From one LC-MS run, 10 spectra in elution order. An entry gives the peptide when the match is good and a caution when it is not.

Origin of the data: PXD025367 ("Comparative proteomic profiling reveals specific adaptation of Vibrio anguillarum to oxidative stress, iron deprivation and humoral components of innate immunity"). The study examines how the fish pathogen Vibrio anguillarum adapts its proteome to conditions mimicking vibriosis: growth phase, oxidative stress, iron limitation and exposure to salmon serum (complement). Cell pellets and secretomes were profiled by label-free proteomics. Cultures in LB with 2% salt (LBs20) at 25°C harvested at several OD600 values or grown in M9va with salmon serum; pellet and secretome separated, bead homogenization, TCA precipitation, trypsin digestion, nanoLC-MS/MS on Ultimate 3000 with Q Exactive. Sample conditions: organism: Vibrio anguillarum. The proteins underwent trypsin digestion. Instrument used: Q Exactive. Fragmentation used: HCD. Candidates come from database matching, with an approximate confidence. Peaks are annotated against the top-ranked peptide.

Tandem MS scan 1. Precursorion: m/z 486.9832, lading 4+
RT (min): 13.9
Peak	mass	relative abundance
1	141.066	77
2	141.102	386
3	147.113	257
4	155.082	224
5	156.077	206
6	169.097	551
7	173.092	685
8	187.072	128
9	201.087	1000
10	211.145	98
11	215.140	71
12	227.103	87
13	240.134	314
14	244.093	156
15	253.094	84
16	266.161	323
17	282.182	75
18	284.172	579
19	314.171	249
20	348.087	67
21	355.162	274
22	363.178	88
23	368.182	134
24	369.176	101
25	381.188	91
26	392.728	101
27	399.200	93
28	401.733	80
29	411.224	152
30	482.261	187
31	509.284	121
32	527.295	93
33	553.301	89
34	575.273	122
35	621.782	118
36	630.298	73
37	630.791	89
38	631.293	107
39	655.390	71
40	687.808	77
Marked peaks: 147.11: y1 +K, 284.17: y2 +H, 399.20: y3 +D, 527.30: y4 +K, 655.39: y5 +K, 401.73: y6 2+ +F, 575.27: y9 2+ +CED, 201.09: b2 +AE, 314.17: b3 +L, 411.22: b4 +P, 482.26: b5 +A, 553.30: b6 +A, 266.16: y2-H2O, 381.19: y3-H2O, 509.28: y4-H2O, 392.73: y6-H2O 2+, 630.30: y10-H2O 2+, 630.79: y10-NH3 2+, 687.81: y11-H2O 2+, 173.09: a2, 141.10: internal PA-CO, 169.10: internal PA, 187.07: internal AD, 211.15: internal LP, 240.13: internal PAA, 244.09: internal DQ, 253.09: internal DH, 282.18: internal LPA, 348.09: internal CED, 355.16: internal PAAD, 631.29: y10-NH3 2+ M+1
Shortlist:
* AELPAADQCEDFKKDHK	0.99
Calculated monoisotopic mass: 1943.9047 Da
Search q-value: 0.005

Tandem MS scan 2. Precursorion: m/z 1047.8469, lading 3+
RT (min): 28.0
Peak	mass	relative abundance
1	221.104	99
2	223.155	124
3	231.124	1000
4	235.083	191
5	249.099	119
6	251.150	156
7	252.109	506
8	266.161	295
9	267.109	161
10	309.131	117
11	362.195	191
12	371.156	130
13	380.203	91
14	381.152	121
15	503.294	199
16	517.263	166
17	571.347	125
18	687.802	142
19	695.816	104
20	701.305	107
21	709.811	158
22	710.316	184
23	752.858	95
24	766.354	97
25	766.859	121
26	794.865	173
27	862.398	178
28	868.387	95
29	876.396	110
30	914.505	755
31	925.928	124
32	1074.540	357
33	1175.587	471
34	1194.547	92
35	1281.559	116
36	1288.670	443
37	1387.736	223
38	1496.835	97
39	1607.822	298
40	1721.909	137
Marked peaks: 503.29: y5, 914.51: y9, 1074.54: y10 +C[Carbamidomethyl], 1175.59: y11 +T, 1288.67: y12 +L, 1387.74: y13 +V, 1607.82: y15 +GY, 266.16: b2 +KH, 380.20: b3 +N, 517.26: b4 +H, 1281.56: b10, 709.81: b11 2+ +H, 766.35: b12 2+ +L, 794.87: b13 2+ +G, 876.40: b14 2+ +Y, 925.93: b15 2+ +V, 362.20: b3-H2O, 701.31: b11-NH3 2+, 223.16: internal HL-CO, 249.10: internal EH-H2O, 251.15: internal HL, 252.11: internal HN, 267.11: internal EH, 309.13: internal NHG, 381.15: internal NEH, 710.32: b11 2+ M+1, 766.86: b12 2+ M+1
Shortlist:
* KHNHGFMWNEHLGYVLTC[Carbamidomethyl]PSNLGTGLR via the M+3 peak	0.99
Calculated monoisotopic mass: 3137.5076 Da
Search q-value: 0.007

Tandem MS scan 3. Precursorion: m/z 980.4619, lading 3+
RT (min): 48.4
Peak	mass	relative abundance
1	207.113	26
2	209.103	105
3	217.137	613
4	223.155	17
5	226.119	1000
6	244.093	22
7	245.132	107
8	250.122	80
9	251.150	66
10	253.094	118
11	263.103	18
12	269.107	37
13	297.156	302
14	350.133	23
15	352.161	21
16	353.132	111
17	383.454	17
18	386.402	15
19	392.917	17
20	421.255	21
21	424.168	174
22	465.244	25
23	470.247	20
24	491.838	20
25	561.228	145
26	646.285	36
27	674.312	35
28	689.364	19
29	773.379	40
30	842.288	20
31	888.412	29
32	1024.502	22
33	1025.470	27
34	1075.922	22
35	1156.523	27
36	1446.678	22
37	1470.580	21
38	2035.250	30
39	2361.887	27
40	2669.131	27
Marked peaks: 250.12: y2 +CK, 353.13: y3 +C, 424.17: y4 +A, 561.23: y5 +H, 674.31: y6 +L, 773.38: y7 +V, 888.41: y8 +D, 1025.47: y9 +H, 1156.52: y20 2+, 245.13: b2 +IM, 470.25: b4 +PQ, 217.14: a2, 297.16: internal PQA, 350.13: internal SFD, 352.16: internal VHD, 421.26: internal VLHA, 465.24: internal HDVL, 646.29: internal PQASFD
Shortlist:
* IMPQASFDQLHMVSETVHDVLHACCK	0.90
Calculated monoisotopic mass: 2938.3598 Da
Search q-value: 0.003

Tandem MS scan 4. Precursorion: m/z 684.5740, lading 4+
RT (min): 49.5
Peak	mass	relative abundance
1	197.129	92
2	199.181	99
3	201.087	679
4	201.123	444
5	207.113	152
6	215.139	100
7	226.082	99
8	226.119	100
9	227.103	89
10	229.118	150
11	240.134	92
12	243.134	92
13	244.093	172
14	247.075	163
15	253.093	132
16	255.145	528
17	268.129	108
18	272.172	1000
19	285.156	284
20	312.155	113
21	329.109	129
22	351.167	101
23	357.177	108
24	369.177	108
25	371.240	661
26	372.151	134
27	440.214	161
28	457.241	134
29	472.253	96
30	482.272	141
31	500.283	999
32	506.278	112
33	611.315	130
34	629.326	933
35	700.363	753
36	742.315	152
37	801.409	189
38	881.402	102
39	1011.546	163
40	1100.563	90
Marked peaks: 272.17: y2 +PR, 371.24: y3 +V, 500.28: y4 +E, 629.33: y5 +E, 700.36: y6 +A, 801.41: y7 +T, 1100.56: y10 +ADL, 201.09: b2 +AE, 372.15: b4 +NG, 255.15: y2-NH3, 482.27: y4-H2O, 611.32: y5-H2O, 197.13: internal VP, 201.12: internal DL-CO, 215.14: internal LT, 226.08: internal EN-H2O, 229.12: internal DL, 243.13: internal LE, 244.09: internal EN, 253.09: internal N[Deamidated]H, 285.16: internal NGL
Shortlist:
* AENGLESFTMGVN[Deamidated]HFADLTAEEVPR	0.40
* AENGLESFTMGVNHFADLTAEEVPR via the M+1 peak	0.25
* AEN[Deamidated]GLESFTMGVNHFADLTAEEVPR	0.15

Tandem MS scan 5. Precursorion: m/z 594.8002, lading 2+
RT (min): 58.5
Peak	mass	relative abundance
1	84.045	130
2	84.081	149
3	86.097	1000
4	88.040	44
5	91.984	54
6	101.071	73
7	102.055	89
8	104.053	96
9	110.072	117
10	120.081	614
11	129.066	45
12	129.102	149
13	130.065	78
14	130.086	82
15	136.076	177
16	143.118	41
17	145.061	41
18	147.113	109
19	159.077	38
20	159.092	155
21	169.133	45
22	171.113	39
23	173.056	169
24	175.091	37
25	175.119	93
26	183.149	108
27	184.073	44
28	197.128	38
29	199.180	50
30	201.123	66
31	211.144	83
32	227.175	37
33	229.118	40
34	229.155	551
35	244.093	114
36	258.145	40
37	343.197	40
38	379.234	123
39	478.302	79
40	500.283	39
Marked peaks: 229.16: y2 +PL, 343.20: y3 +N, 173.06: b2 +DG, 244.09: b3 +A, 211.14: y2-H2O, 88.04: a1, 145.06: a2, 101.07: internal GA-CO, 129.07: internal GA, 143.12: internal VA-CO, 171.11: internal VA, 86.10: Imm-L/I, 120.08: Imm-F
Shortlist:
* DGAGDVAFINPL	0.30

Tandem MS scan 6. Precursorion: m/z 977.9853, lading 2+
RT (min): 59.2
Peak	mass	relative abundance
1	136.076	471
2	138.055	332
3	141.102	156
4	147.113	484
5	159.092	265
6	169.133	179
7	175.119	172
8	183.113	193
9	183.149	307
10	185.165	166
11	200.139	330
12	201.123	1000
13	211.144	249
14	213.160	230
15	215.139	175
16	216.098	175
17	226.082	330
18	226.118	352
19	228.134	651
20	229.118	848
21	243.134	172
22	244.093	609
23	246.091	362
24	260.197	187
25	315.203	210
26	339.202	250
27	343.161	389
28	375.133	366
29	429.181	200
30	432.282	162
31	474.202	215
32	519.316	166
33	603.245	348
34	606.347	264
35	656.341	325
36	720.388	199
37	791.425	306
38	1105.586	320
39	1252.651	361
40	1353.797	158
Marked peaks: 147.11: y1 +K, 260.20: y2 +L, 432.28: y4 +TA, 519.32: y5 +S, 606.35: y6 +S, 720.39: y7 +N, 791.43: y8 +A, 1105.59: y11 +SNI, 1252.65: y12 +F, 229.12: b2 +DL, 474.20: b4 +MN, 603.25: b5 +E, 201.12: a2, 343.16: internal NEV, 375.13: internal MNE
Shortlist:
* DLMNEVFSNIANSSTALK via the M+1 peak	0.98
Calculated monoisotopic mass: 1952.9513 Da
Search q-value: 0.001

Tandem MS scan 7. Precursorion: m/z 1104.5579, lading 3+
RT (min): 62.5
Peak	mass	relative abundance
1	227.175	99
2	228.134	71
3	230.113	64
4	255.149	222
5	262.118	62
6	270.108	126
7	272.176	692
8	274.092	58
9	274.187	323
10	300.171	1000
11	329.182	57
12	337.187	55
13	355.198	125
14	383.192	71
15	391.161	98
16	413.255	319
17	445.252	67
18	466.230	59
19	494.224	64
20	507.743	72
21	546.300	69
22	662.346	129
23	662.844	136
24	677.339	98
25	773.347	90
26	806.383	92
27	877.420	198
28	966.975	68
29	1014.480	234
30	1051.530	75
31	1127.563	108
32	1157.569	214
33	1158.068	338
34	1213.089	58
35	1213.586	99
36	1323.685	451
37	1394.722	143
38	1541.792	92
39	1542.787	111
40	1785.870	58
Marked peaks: 274.19: y2 +VR, 445.25: y4 +GN, 546.30: y5 +T, 677.34: y6 +M, 806.38: y7 +E, 877.42: y8 +A, 1014.48: y9 +H, 507.74: y9 2+, 1127.56: y10 +I, 1323.69: y12 +PV, 662.35: y12 2+, 1394.72: y13 +A, 1541.79: y14 +F, 1051.53: y19 2+, 1157.57: y21 2+ +PD, 300.17: b2 +WL, 413.26: b3 +I, 1213.09: y22-NH3 2+, 272.18: a2, 227.18: internal LI, 228.13: internal LN, 262.12: internal FN, 270.11: internal PDG, 329.18: internal LNT, 383.19: internal PDGI, 391.16: internal FNE, 662.84: y12 2+ M+1, 1158.07: y21 2+ M+1, 1213.59: y22-NH3 2+ M+1, 1542.79: y14 M+1
Shortlist:
* WLILNTQ[Deamidated]QPDGIFNEFAPVIHAEMTGNVR	0.25
* WLILNTQQ[Deamidated]PDGIFNEFAPVIHAEMTGNVR	0.25
* WLILN[Deamidated]TQQPDGIFNEFAPVIHAEMTGNVR	0.20
* WLILNTQQPDGIFNEFAPVIHAEMTGNVR via the M+1 peak	0.15

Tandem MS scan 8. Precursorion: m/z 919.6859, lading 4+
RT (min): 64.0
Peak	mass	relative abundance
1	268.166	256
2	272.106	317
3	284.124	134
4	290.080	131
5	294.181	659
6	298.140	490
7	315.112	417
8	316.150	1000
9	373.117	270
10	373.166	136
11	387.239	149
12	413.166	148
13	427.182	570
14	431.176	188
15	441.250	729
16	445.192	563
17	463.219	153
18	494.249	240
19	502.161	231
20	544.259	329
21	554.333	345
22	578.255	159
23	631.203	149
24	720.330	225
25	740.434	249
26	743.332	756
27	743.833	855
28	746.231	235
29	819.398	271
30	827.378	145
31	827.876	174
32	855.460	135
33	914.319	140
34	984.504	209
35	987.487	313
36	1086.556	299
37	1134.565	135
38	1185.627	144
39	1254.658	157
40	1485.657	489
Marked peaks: 294.18: y2 +FK, 441.25: y3 +F, 554.33: y4 +I, 316.15: b3 +DIS, 445.19: b4 +E, 544.26: b5 +V, 298.14: b3-H2O, 427.18: b4-H2O, 268.17: internal PGI, 284.12: internal APD, 373.12: internal PDC[Carbamidomethyl], 463.22: internal SEVF, 502.16: internal PDC[Carbamidomethyl]E, 578.26: internal PDHLD, 631.20: internal PDC[Carbamidomethyl]EE, 746.23: internal PDC[Carbamidomethyl]EED
Shortlist:
* DISEVFPGIPDHLDAAVVC[Carbamidomethyl]PAPDC[Carbamidomethyl]EEDAVIFFK via the M+3 peak	0.60

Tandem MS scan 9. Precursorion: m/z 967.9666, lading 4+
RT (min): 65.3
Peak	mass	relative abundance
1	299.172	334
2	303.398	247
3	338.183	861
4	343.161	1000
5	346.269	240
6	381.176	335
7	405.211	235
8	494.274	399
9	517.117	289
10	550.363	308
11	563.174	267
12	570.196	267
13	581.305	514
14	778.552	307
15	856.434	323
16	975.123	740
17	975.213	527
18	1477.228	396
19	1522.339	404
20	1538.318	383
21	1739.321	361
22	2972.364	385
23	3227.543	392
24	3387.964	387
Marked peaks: 338.18: y2 +YR, 494.27: y4 +GV, 581.31: y5 +S, 856.43: y7 +FQ, 343.16: b3 +VNE, 299.17: internal AQV
Shortlist:
* VNEMTWAQVASGVTDLTGEVHNLISDQDFQSGVYR via the M+2 peak	0.55

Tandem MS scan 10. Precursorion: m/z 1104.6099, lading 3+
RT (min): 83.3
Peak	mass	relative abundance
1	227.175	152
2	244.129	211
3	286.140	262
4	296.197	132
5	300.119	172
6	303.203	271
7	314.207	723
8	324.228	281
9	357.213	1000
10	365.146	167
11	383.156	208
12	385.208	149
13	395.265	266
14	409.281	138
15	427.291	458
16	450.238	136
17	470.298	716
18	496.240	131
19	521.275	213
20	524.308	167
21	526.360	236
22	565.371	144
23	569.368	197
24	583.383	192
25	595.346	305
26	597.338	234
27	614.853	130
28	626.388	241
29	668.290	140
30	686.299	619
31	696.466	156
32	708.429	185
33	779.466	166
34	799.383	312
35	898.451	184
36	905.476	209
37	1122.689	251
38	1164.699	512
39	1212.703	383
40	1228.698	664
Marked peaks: 905.48: y7, 314.21: b3 +SLL, 296.20: b3-H2O
Shortlist:
* SLLPKFVLFTALAHSANPDVLAVSESWLRK via the M+2 peak	0.20
* SLLPKFVIFTALAHSANPDVLAVSESWLRK via the M+2 peak	0.20
* SLLPKFVLFTALAHSAN[Deamidated]PDVLAVSESWLRK via the M+1 peak	0.10